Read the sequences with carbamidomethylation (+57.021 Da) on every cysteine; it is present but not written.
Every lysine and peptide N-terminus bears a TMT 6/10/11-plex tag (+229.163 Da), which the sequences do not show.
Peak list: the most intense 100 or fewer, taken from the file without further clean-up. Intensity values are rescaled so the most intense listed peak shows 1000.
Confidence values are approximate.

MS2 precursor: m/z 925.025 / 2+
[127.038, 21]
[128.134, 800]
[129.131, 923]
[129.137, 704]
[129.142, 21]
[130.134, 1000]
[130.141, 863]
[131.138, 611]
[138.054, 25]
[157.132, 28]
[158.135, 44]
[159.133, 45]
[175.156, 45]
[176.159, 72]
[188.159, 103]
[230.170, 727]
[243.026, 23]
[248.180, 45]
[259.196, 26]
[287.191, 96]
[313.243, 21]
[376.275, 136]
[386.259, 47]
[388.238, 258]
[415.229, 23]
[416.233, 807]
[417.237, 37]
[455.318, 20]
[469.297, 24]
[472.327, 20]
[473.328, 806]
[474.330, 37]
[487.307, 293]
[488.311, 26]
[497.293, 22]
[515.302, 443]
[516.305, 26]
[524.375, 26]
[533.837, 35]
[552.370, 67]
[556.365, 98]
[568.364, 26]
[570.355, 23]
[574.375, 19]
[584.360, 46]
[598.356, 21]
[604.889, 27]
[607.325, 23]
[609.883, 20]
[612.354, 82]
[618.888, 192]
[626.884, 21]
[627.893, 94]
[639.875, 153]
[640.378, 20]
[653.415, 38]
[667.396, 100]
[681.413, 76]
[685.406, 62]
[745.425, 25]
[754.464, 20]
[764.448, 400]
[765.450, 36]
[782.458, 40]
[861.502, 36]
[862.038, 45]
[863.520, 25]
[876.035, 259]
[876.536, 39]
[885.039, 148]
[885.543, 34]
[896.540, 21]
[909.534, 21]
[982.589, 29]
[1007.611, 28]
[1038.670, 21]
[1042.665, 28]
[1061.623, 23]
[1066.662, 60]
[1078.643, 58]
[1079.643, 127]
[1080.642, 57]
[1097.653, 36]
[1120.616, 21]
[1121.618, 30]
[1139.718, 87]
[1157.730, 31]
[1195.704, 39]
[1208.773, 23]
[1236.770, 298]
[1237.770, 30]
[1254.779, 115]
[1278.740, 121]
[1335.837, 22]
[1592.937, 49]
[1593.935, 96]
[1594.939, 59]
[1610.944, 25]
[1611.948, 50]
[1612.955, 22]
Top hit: GEVPPKET(+79.97)PK (confidence 0.99)
Theoretical neutral mass: 1848.0367 Da; Explained intensity: 79%; From protein: MARCKS-related protein (MARCKSL1, P49006); Location: 78-87; Measured neutral mass: 1848.035 Da; Residues the ladder does not order: P5-K6
Assignments: reporter ion = 128.13, reporter ion = 129.13, reporter ion = 129.14, reporter ion = 129.14, reporter ion = 130.13, reporter ion = 130.14, reporter ion = 131.14, tag ion = 230.17, a1+ = 259.20, b1+ = 287.19, y1+ = 376.28, a2+ = 388.24, b2+ = 416.23, b2+ isotope = 417.24, y2-H2O+ = 455.32, y2+ = 473.33, y2+ isotope = 474.33, a3+ = 487.31, a3+ isotope = 488.31, b3-H2O+ = 497.29, b3+ = 515.30, b3+ isotope = 516.31, b6++ = 533.84, internal PPK = 552.37, y3-H3PO4+ = 556.37, a4+ = 584.36, b7++ = 598.36, b4+ = 612.35, y7-H3PO4++ = 618.89, b8-H3PO4++ = 639.88, b8-H3PO4++ isotope = 640.38, internal PPKE = 681.41, y4-H3PO4+ = 685.41, precursor-H3PO4++ = 876.04, precursor-H3PO4++ isotope = 876.54, a6+ = 1038.67, y5-H3PO4+ = 1042.67, b6+ = 1066.66, y6-H3PO4+ = 1139.72, b7+ = 1195.70, y7-H3PO4+ = 1236.77, y7-H3PO4+ isotope = 1237.77, b8-H3PO4+ = 1278.74, y8-H3PO4+ = 1335.84

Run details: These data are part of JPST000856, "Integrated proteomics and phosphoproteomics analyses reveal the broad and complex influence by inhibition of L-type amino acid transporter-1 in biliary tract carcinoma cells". Biological source: Homo sapiens. Conditions of this sample: strain: KKU-100; material: biliary tract cancer cells; extract: IMAC phosphopeptide enrichment. Proteins were proteolysed with trypsin. Analysis was carried out on Q Exactive.